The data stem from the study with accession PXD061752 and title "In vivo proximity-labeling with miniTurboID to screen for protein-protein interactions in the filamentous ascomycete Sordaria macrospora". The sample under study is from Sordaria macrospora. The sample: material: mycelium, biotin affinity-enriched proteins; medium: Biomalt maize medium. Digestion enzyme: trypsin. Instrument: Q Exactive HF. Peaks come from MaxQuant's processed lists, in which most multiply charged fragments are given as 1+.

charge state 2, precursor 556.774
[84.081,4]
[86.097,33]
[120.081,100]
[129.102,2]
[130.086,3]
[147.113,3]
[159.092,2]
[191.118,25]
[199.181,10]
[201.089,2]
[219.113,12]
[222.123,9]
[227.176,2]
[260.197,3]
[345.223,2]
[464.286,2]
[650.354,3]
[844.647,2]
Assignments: 147.113: y1 +K; 260.197: y2 +I; 464.286: y4 +GF; 219.113: b2 +FA; 129.102: y1-H2O; 130.086: y1-NH3; 191.118: a2; 84.081: immonium K-NH3; 86.097: immonium L/I; 120.081: immonium F; 159.092: immonium W
Sequence: FAEDWGFIK
Match confidence: 99%
Chemical formula: C55H73N11O14; Calculated mass: 1111.5338 Da; Matched intensity: 86%; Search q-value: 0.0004; From protein: tRNA ligase (SMACR_07337, A0A8S8ZJL0); Residues: 383-391; Residues the ladder does not order: F1-A2, E3-W5, G6-F7